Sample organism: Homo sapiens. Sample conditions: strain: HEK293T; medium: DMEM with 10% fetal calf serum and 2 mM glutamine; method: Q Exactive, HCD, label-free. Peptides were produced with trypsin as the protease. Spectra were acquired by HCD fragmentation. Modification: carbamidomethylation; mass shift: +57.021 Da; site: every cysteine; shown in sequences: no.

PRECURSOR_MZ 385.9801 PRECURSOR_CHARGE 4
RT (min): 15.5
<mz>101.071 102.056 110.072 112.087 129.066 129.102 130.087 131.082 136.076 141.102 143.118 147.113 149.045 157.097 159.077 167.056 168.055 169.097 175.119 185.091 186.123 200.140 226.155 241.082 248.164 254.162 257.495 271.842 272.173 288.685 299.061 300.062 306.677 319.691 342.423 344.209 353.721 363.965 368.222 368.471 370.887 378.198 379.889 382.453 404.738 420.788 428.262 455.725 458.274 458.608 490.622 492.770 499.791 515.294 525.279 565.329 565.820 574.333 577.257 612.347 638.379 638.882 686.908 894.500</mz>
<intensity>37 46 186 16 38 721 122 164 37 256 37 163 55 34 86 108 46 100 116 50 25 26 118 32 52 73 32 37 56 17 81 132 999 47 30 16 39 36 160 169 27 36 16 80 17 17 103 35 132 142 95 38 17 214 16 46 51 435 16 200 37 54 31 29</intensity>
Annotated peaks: 101.071 = immonium Q, 102.056 = immonium E, 112.087 = immonium R-NH3, 129.102 = y1-H2O, 130.087 = y1-NH3, 141.102 = a2, 147.113 = y1, 169.097 = b2, 319.691 = y11 4+, 368.222 = y13 4+, 368.471 = y13 4+ M+1, 458.274 = y12 3+, 458.608 = y12 3+ M+1, 490.622 = y13 3+, 565.329 = y10-H2O 2+, 565.820 = y10-NH3 2+, 574.333 = y10 2+, 638.379 = y11 2+, 638.882 = y11 2+ M+1, 686.908 = y12 2+, 894.500 = y8
Candidate: APPKPRPPPEQAKK
Chance of being right: 0.90
Alternative assignments: none
Mods: none
Calculated mass: 1539.8885 Da
Mass error: +1.8 ppm
Intensity explained: 45%
Source protein: Probable helicase with zinc finger domain (HELZ, P42694)
Protein's organism: Homo sapiens